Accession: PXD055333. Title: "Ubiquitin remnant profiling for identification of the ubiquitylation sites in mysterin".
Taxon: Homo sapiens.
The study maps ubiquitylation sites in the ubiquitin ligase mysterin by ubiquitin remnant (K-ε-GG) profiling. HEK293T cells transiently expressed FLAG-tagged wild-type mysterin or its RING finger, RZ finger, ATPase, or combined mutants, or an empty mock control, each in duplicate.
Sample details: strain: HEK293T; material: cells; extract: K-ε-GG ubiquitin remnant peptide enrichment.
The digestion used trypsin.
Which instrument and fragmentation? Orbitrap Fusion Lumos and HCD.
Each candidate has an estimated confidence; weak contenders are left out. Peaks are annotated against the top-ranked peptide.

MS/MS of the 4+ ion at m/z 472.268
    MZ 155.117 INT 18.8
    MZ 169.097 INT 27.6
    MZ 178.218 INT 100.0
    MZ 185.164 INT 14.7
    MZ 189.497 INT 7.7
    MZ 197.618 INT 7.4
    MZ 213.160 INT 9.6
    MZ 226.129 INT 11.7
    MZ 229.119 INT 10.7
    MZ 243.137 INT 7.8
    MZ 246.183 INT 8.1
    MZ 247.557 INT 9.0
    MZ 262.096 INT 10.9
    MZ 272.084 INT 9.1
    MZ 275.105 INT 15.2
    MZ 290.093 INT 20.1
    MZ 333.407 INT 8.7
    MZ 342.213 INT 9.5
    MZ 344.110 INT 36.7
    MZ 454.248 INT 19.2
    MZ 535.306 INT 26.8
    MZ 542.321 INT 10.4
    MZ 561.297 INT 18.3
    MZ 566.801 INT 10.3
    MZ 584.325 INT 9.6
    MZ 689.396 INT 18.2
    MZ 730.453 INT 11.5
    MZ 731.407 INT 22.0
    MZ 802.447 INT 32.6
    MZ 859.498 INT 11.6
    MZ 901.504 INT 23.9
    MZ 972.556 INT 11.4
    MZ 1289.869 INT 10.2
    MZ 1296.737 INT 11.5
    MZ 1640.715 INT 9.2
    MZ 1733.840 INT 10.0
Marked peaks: 561.297 = y4, 731.407 = y6, 802.447 = y7, 901.504 = y8, 972.556 = y9, 535.306 = y10++, 342.213 = b2, 542.321 = b4, 689.396 = b5
Leading candidate: VK[GG]ISFQPAVAGIK[GG]GDK 85%
Monoisotopic mass: 1885.0421 Da; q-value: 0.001; Source protein: Integral membrane protein 2C (ITM2C, Q9NQX7); Precursor neutral mass: 1885.043 Da; Order not fixed by the main ion series: V1-K2, I3-S4, G11-I12, K13-K16